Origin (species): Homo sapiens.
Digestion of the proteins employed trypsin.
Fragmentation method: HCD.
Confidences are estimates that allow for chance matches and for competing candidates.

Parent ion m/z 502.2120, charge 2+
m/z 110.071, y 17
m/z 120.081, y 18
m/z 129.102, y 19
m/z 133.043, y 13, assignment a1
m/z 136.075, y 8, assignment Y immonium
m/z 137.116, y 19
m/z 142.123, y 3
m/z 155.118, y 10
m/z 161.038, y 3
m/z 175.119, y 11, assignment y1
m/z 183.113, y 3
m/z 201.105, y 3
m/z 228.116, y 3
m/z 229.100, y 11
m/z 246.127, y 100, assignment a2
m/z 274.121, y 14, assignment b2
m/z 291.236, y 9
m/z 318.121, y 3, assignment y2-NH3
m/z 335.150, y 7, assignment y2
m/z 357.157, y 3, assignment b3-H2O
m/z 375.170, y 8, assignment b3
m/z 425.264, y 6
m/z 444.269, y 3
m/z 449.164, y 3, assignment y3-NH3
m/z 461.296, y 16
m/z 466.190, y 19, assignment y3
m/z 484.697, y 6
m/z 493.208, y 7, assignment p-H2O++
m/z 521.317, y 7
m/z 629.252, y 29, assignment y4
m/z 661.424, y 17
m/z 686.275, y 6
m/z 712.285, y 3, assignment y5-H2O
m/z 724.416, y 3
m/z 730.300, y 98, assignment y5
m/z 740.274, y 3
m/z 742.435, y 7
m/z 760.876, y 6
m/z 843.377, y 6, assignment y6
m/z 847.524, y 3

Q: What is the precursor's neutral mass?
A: It is 1002.409 Da, since (m/z − 1.00728) × 2 gives that value.

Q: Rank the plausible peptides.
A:
1. C[Carbamidomethyl]LTYMC[Carbamidomethyl]R (confidence 99%)

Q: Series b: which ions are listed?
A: b2 and b3.